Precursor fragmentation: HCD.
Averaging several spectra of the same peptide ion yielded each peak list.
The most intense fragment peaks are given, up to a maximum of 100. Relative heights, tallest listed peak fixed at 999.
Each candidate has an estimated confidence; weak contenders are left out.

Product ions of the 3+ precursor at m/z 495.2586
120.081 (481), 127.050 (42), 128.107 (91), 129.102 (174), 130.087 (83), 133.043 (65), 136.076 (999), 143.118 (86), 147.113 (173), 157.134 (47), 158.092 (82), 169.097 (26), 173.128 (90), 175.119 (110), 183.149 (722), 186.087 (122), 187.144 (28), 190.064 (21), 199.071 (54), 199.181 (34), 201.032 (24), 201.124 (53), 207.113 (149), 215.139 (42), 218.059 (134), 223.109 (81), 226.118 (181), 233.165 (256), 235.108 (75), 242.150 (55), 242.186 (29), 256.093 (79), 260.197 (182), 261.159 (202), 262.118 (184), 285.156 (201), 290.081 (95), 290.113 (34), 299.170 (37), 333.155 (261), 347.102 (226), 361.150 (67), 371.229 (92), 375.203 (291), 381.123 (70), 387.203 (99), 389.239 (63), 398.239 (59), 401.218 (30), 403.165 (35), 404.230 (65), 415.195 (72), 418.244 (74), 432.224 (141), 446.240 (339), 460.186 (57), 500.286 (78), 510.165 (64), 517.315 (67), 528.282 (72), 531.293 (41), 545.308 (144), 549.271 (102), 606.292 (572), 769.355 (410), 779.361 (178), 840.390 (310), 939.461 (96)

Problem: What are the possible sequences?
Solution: IFNAVVAYGC[+57.0215]ELK
Est. probability: 99%
Other possibilities: n/a

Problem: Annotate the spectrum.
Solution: {"y1+": 147.113, "y2+": 260.197, "y3+": 389.239, "y4+": 549.271, "y5+": 606.292, "y6+": 769.355, "y7+": 840.390, "y8+": 939.461, "b2+": 261.159, "b3+": 375.203, "b4+": 446.240, "b5+": 545.308, "y1-H2O+": 129.102, "y1-NH3+": 130.087, "y2-H2O+": 242.186, "y3-H2O+": 371.229, "b5-NH3+": 528.282, "a2+": 233.165, "a4+": 418.244, "a5+": 517.315, "int NA-CO": 158.092, "int NA": 186.087, "int GC[+57.0215]-CO": 190.064, "int AY-CO": 207.113, "int GC[+57.0215]": 218.059, "int AY": 235.108, "int FN": 262.118, "int NAV": 285.156, "int C[+57.0215]E": 290.081, "int FNA": 333.155, "int GC[+57.0215]E": 347.102, "int YGC[+57.0215]": 381.123, "int C[+57.0215]EL": 403.165, "int FNAV": 432.224, "int GC[+57.0215]EL": 460.186, "int YGC[+57.0215]E": 510.165, "F immonium": 120.081, "C(cam) immonium": 133.043, "Y immonium": 136.076}

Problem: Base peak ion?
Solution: m/z 136.076 is Y immonium: the immonium ion of tyrosine.

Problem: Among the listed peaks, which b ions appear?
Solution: b2, b3, b4 and b5.

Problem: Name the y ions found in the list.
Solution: y1, y2, y3, y4, y5, y6, y7 and y8.